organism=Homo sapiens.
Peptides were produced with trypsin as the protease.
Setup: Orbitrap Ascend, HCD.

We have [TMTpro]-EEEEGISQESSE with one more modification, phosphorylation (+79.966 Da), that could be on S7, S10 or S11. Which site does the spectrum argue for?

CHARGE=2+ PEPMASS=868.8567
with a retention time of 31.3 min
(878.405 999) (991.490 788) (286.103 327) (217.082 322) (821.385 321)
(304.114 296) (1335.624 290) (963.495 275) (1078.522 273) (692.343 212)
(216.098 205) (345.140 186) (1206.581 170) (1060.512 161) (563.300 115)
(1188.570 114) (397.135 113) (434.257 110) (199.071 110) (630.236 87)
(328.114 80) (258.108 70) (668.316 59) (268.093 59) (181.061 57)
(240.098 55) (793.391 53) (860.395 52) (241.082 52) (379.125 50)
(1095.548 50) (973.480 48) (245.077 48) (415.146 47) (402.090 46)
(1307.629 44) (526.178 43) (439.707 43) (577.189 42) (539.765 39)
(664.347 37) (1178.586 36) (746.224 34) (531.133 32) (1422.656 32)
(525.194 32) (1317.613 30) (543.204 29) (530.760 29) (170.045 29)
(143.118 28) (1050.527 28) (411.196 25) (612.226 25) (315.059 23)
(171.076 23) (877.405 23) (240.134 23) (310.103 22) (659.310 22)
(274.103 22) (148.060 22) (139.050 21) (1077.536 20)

Compatible with y2 at 315.059 and b10 at 1422.656: S11. Not compatible: S10. b7 at 1078.522, b8 at 1206.581 and b9 at 1335.624: consistent with S11, not with S7. site: S11 | peptide: [TMTpro]-EEEEGISQESS[Phospho]E.

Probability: 99%
Interpreted peaks: 148.060 [y1], 315.059 [y2], 402.090 [y3], 531.133 [y4], 746.224 [y6], 434.257 [b1], 563.300 [b2], 692.343 [b3], 821.385 [b4], 878.405 [b5], 991.490 [b6], 1078.522 [b7], 1206.581 [b8], 1335.624 [b9], 1422.656 [b10], 217.082 [y2-H3PO4], 304.114 [y3-H3PO4], 860.395 [b5-H2O], 973.480 [b6-H2O], 1060.512 [b7-H2O], 1188.570 [b8-H2O], 1317.613 [b9-H2O], 664.347 [a3], 793.391 [a4], 963.495 [a6], 1050.527 [a7], 1178.586 [a8], 1307.629 [a9], 216.098 [SQ internal], 240.098 [QE-H2O internal], 258.108 [QE internal], 345.140 [SQE internal]